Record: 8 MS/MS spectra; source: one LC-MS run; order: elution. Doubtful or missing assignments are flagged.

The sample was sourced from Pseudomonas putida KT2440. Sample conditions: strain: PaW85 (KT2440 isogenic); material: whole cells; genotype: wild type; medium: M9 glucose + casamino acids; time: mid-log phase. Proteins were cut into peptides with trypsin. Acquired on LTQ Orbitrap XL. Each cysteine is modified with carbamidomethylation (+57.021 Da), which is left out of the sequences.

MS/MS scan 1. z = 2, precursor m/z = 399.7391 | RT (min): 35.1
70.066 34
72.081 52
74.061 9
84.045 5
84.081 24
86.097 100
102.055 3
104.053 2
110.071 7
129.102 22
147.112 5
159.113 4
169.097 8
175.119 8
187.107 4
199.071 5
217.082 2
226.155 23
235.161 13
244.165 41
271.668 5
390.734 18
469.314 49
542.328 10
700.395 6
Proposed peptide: ESIPKPK
ID confidence: 0.80
Annotation:
- 86.097: L/I immonium
- 469.314: y4
- 244.165: y2
- 70.066: P immonium
- 84.081: K-NH3 immonium
- 226.155: y2-H2O
- 129.102: y1-H2O
- 390.734: prec-H2O(2+)
- 235.161: y4(2+)
- 84.045: E-H2O immonium
- 147.112: y1
- 199.071: b2-H2O
- 102.055: a1
- 217.082: b2

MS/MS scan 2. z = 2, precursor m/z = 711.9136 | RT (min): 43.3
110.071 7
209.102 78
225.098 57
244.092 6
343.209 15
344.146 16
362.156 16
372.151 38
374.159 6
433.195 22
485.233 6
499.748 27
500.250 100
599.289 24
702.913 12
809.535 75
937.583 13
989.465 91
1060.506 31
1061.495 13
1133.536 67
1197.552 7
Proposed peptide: unidentified

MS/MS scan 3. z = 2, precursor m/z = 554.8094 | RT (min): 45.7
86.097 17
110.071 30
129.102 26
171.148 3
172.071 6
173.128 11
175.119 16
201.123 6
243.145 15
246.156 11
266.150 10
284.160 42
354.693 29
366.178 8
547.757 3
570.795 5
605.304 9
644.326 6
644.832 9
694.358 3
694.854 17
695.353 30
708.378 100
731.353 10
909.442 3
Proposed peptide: LSTVPVHEAR
ID confidence: 0.80
Annotation:
- 708.378: y6
- 284.160: b3-H2O
- 110.071: H immonium
- 354.693: y6(2+)
- 86.097: L/I immonium
- 175.119: y1
- 246.156: y2
- 173.128: a2
- 366.178: VHE internal
- 201.123: b2

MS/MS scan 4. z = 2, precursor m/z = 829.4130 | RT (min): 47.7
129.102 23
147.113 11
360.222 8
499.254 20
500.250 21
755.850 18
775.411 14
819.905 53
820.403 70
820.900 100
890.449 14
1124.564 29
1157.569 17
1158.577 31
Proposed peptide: unidentified

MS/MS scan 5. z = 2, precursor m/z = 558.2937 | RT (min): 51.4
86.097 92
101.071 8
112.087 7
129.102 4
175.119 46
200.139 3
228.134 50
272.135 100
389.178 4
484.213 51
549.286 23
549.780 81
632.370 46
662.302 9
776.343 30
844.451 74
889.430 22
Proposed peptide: RDPDLISGSR
ID confidence: 0.70
Annotation:
- 272.135: b2
- 86.097: L/I immonium
- 549.780: prec-NH3(2+)
- 844.451: y8
- 484.213: b4
- 632.370: y6
- 175.119: y1
- 549.286: prec-H2O(2+)
- 112.087: R-NH3 immonium
- 389.178: y4-NH3

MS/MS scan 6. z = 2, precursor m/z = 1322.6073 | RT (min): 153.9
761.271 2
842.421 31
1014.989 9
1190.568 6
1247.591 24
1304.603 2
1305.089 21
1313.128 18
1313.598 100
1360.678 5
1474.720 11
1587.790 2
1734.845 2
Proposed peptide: QGANEDYMFLNLGPNHPSAHGAFR as its M+1 isotope
ID confidence: 0.70
Competing matches: SGPNEDYM(+15.99)FLNLGPNHPSAHGAFR, probability 0.20
The evidence is split between these peptides.
Annotation, assuming the first:
- 1313.598: prec-NH3(2+)
- 842.421: y8
- 1247.591: y12
- 1474.720: y14
- 1014.989: y18(2+)
- 1190.568: y11
- 1360.678: y13
- 761.271: b7-NH3
- 1587.790: y15

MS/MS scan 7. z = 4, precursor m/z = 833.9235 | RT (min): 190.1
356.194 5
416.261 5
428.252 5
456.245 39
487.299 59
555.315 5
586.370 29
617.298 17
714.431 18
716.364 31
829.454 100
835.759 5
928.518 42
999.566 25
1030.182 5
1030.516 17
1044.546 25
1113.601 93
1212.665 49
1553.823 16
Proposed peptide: NIQFYVHCIGNFTGKPELGISQDQVALQR
ID confidence: 0.90
Modified residues: only the fixed ones
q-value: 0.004
Annotation:
- 829.454: y7
- 487.299: y4
- 586.370: y5
- 1044.546: y9
- 714.431: y6
- 1553.823: y14
- 416.261: y3
- 356.194: b3
Probable second peptide in the scan: VGDALVNAVIVEAQNR/2 at m/z 834.46, with b5 456.245, b6 555.315, y5 617.298, y8 928.518, y9 999.566, y10 1113.601, y11 1212.665

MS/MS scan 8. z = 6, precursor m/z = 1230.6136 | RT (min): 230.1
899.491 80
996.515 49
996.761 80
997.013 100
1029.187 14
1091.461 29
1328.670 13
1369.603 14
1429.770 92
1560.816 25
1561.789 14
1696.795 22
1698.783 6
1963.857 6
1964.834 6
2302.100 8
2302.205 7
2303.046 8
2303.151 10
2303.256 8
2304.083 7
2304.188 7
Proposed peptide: no peptide assigned